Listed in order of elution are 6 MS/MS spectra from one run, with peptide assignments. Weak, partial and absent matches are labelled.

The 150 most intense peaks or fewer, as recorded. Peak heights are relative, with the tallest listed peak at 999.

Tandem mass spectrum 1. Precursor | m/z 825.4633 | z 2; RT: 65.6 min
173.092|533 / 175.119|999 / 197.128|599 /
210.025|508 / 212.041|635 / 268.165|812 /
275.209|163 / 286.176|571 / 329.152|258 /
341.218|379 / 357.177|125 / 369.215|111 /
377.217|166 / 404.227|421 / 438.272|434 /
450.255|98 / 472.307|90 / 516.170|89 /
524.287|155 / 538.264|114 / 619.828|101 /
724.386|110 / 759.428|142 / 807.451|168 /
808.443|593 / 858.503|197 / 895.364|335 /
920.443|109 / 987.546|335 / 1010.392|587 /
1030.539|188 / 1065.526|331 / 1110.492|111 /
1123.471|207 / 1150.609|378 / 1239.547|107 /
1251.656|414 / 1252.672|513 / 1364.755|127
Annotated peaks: 197.128 b2-H2O+ | 268.165 b3-H2O+ | 275.209 y2+ | 286.176 b3+ | 357.177 int. NEL | 759.428 y6+ | 858.503 y7+ | 987.546 y8+ | 1150.609 y9+ | 1251.656 y10+
Leading candidate: ITALTYEVNELQKK
Assignment confidence: 0.99

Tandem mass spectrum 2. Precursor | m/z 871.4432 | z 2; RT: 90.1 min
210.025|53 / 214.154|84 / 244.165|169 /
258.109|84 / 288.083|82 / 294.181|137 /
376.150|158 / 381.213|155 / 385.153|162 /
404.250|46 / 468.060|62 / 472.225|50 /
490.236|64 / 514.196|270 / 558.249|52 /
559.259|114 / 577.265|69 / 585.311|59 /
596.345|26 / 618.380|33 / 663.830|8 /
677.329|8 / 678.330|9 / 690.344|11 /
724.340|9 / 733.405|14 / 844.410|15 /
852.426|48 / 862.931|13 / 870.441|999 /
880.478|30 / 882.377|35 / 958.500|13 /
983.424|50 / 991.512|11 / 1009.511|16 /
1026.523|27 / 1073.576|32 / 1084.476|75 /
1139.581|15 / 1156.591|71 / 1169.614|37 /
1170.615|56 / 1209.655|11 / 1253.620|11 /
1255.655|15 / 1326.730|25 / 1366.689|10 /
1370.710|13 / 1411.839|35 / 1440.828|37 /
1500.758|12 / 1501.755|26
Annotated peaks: 214.154 a2+ | 404.250 y3+ | 618.380 y5+ | 733.405 y6+ | 844.410 b7-H2O+ | 862.931 parent-NH3++ | 880.478 y7+ | 991.512 y8-H2O+ | 1009.511 y8+ | 1156.591 y9+ | 1255.655 y10+ | 1500.758 y12+
Leading candidate: QIMNVFEFDTIKEK
Assignment confidence: 0.90

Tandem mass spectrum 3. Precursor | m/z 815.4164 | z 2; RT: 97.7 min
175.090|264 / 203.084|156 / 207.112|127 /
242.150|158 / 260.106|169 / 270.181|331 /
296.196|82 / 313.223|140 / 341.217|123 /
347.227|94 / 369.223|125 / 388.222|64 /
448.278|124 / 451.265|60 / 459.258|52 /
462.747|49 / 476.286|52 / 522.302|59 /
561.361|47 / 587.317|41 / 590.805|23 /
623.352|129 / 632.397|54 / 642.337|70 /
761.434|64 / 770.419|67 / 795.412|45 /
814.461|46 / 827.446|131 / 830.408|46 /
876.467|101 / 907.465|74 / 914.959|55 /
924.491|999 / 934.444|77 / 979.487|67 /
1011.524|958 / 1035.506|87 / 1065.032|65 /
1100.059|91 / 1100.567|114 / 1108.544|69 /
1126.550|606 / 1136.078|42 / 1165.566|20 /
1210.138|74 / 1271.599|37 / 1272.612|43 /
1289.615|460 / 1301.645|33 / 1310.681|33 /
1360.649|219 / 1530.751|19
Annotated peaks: 242.150 int. GLA | 270.181 b3+ | 313.223 a4+ | 341.217 b4+ | 451.265 y3+ | 462.747 y8++ | 522.302 y4+ | 587.317 int. PGFTAL | 623.352 y5+ | 770.419 y6+ | 827.446 y7+ | 907.465 y8-NH3+ | 924.491 y8+ | 1011.524 y9+ | 1126.550 y10+ | 1271.599 y11-H2O+ | 1272.612 y11-H2O+ iso1 | 1289.615 y11+ | 1360.649 y12+ | 1530.751 y14+
Leading candidate: VGLAYDSPGFTALYR
Assignment confidence: 0.99

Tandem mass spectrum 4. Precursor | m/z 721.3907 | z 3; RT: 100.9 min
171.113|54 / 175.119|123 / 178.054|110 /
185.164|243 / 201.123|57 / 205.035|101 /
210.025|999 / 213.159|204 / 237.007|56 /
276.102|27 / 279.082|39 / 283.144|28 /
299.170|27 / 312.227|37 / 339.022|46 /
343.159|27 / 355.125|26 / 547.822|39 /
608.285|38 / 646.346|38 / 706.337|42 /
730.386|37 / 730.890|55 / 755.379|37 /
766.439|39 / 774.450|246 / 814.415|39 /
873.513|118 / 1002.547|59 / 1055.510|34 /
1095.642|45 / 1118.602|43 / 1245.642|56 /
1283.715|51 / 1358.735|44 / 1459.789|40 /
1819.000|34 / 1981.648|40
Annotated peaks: 175.119 y1+ | 185.164 a2+ | 213.159 b2+ | 312.227 b3+ | 343.159 int. NEV | 730.386 y12++ | 730.890 y12++ iso1 | 774.450 y6+ | 873.513 y7+ | 1002.547 y8+ | 1245.642 y10+ | 1358.735 y11+ | 1459.789 y12+
Leading candidate: IVVM[+15.9949]MITLENEVTELQKR
Assignment confidence: 0.60
Runners-up: IVVMM[+15.9949]ITLENEVTELQKR (prob. 0.35)

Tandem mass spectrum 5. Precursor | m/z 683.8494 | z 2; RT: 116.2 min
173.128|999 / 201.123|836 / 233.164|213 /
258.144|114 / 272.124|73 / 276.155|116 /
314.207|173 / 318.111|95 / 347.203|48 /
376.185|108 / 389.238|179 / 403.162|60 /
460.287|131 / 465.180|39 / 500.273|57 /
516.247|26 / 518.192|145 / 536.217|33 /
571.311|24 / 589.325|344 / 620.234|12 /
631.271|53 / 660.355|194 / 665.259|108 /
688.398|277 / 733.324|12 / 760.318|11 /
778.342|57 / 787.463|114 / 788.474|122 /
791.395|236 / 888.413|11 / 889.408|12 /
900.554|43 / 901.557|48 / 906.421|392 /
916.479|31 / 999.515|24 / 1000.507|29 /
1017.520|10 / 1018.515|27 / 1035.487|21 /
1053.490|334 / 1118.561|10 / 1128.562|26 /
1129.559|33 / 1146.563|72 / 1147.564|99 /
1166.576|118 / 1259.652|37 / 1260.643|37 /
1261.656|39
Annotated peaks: 173.128 a2+ | 201.123 b2+ | 258.144 y2-H2O+ | 272.124 int. AAE | 276.155 y2+ | 314.207 b3+ | 318.111 int. DMA | 376.185 int. LFD | 389.238 y3+ | 403.162 int. MAAE | 465.180 int. FDMA | 500.273 y4-H2O+ | 571.311 y5-H2O+ | 660.355 y6+ | 791.395 y7+ | 888.413 y8-H2O+ | 906.421 y8+ | 1035.487 y9-H2O+ | 1053.490 y9+ | 1166.576 y10+ | 1261.656 y11-H2O+
Leading candidate: SLLFDMAAEIEK
Assignment confidence: 0.99

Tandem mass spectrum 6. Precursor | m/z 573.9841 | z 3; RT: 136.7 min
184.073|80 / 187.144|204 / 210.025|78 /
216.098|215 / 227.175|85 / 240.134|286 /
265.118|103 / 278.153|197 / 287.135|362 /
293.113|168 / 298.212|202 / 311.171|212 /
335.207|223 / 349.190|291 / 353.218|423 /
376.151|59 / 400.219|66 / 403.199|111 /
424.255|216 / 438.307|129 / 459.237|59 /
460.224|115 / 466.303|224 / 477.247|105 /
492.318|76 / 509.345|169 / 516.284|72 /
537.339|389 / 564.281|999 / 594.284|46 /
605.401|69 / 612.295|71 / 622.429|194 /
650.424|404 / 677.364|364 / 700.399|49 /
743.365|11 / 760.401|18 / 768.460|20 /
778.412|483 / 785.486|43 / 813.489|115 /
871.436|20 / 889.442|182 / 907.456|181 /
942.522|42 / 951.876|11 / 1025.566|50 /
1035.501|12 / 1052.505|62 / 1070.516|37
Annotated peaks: 216.098 int. SQ | 227.175 int. LL | 240.134 b2+ | 265.118 int. YE-CO | 278.153 y2+ | 287.135 int. SQA | 293.113 int. YE | 298.212 int. LLA | 335.207 b3-H2O+ | 349.190 y3+ | 353.218 b3+ | 400.219 int. ISQA | 438.307 a4+ | 459.237 y4-H2O+ | 460.224 y4-NH3+ | 466.303 b4+ | 477.247 y4+ | 509.345 a5+ | 537.339 b5+ | 564.281 y5+ | 622.429 a6+ | 650.424 b6+ | 677.364 y6+ | 760.401 y7-H2O+ | 778.412 y7+ | 785.486 a7+ | 813.489 b7+ | 889.442 y8-H2O+ | 907.456 y8+ | 942.522 b8+ | 1025.566 b9-H2O+ | 1052.505 y9-H2O+ | 1070.516 y9+
Leading candidate: [-17.0265]-QKLLALYETISQAMK
Assignment confidence: 0.99

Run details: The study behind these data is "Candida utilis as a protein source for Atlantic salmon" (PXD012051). Organism(s): Salmo salar. Experimental condition: material: blood plasma. The protein sample was treated with trypsin for digestion. The data come from Q Exactive.